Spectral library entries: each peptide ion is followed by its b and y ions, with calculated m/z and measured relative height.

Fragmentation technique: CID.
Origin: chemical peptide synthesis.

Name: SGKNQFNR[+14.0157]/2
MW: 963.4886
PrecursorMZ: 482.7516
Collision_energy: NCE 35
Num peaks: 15
189.135 14 y1
273.156 12 b3
289.656 2 y4^2+
303.178 10 y2
346.677 3 y5^2+
387.199 16 b4
410.725 63 y6^2+
439.236 20 y7^2+
450.246 88 y3
515.257 9 b5
578.305 36 y4
662.326 4 b6
692.347 100 y5
776.369 12 b7
820.442 2 y6

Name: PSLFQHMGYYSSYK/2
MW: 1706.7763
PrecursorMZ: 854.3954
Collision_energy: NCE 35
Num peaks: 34
298.176 7 b3
310.176 6 y2
397.208 9 y3
445.245 7 b4
449.716 2 b8^2+
484.240 15 y4
531.247 1 b9^2+
568.247 5 y9^2+
573.303 12 b5
612.779 5 b10^2+
632.277 4 y10^2+
647.304 23 y5
656.295 3 b11^2+
699.811 4 b12^2+
705.811 21 y11^2+
710.362 32 b6
762.353 41 y12^2+
781.343 2 b13^2+
805.869 34 y13^2+
810.367 43 y6
841.403 33 b7
867.388 58 y7
898.424 8 b8
998.429 66 y8
1061.487 25 b9
1135.488 100 y9
1224.551 24 b10
1263.546 33 y10
1311.583 9 b11
1398.615 9 b12
1410.615 22 y11
1523.699 2 y12
1561.678 7 b13
1610.731 2 y13

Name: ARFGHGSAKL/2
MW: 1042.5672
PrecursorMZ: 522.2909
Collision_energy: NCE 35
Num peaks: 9
260.197 6 y2
357.178 6 b7^2+
392.696 15 b8^2+
456.744 100 b9^2+
475.287 6 y5
486.772 3 y9^2+
569.294 9 b5
713.348 6 b7
784.385 26 b8

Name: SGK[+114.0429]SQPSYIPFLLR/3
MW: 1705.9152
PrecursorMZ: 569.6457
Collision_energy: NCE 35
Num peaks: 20
288.203 1 y2
323.208 41 y5^2+
379.750 6 y6^2+
387.199 3 b3
393.691 6 b7^2+
401.287 4 y3
461.281 18 y7^2+
474.231 1 b4
475.222 10 b8^2+
531.764 41 b9^2+
548.355 8 y4
553.324 11 y9^2+
602.289 23 b5
645.408 100 y5
710.367 1 b12^2+
758.492 8 y6
786.374 2 b7
921.556 6 y7
949.437 6 b8
1062.521 9 b9

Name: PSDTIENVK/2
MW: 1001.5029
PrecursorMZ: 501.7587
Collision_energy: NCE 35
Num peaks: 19
147.113 5 y1
185.092 24 b2
245.137 1 y4^2+
246.181 5 y2
300.119 37 b3
352.203 1 y6^2+
360.224 19 y3
401.167 22 b4
409.716 1 y7^2+
453.232 4 y8^2+
489.267 46 y4
514.251 8 b5
602.351 37 y5
643.293 11 b6
703.398 41 y6
757.336 9 b7
818.425 100 y7
856.405 18 b8
905.457 81 y8

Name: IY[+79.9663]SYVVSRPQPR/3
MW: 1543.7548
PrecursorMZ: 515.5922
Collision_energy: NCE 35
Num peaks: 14
272.172 2 y2
357.121 13 b2
370.712 3 y6^2+
400.230 2 y3
420.246 14 y7^2+
444.153 4 b3
469.780 12 y8^2+
497.283 11 y4
551.312 11 y9^2+
594.828 100 y10^2+
607.216 2 b4
637.302 1 b10^2+
706.285 2 b5
716.343 60 y11^2+

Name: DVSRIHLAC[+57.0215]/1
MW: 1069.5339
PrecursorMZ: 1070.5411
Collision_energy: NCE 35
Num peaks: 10
458.236 7 b4
500.229 4 y4
571.320 3 b5
613.313 2 y5
708.379 4 b6
769.414 4 y6
821.463 11 b7
856.446 6 y7
892.500 44 b8
955.514 100 y8

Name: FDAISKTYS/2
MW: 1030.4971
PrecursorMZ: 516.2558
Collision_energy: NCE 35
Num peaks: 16
263.103 34 b2
269.113 5 y2
334.140 35 b3
370.161 2 y3
385.208 3 y7^2+
447.224 25 b4
463.735 29 b8^2+
498.256 34 y4
534.256 3 b5
585.288 100 y5
662.351 5 b6
698.372 30 y6
763.398 11 b7
769.409 63 y7
884.436 5 y8
926.462 21 b8

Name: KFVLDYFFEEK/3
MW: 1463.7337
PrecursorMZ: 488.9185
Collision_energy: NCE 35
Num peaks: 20
276.171 2 b2
276.637 20 y4^2+
302.179 4 b5^2+
350.171 33 y5^2+
375.239 5 b3
383.710 11 b6^2+
405.198 15 y3
431.703 27 y6^2+
457.245 28 b7^2+
530.779 7 b8^2+
545.758 2 y8^2+
552.266 100 y4
595.292 5 y9^2+
603.350 36 b5
659.821 6 b10^2+
668.827 2 y10^2+
699.335 35 y5
766.413 52 b6
862.398 4 y6
913.482 9 b7

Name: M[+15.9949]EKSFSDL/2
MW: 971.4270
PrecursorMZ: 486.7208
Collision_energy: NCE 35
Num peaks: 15
247.129 23 y2
277.085 7 b2
334.161 8 y3
363.660 3 b6^2+
405.180 5 b3
413.203 7 y7^2+
421.173 100 b7^2+
481.229 1 y4
492.212 1 b4
568.261 3 y5
639.281 14 b5
696.356 20 y6
726.313 27 b6
825.399 3 y7
841.340 50 b7

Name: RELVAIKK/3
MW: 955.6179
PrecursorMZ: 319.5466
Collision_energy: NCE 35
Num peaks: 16
147.113 5 y1
194.650 6 y3^2+
230.168 40 y4^2+
249.655 5 b4^2+
275.208 11 y2
279.702 8 y5^2+
285.174 4 b5^2+
286.151 24 b2
336.244 4 y6^2+
388.292 30 y3
399.235 100 b3
400.766 2 y7^2+
459.329 86 y4
498.303 38 b4
558.397 3 y5
569.341 7 b5

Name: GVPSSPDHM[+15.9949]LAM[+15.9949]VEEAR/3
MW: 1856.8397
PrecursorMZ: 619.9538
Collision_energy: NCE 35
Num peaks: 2
715.824 13 y12^2+
851.382 100 y15^2+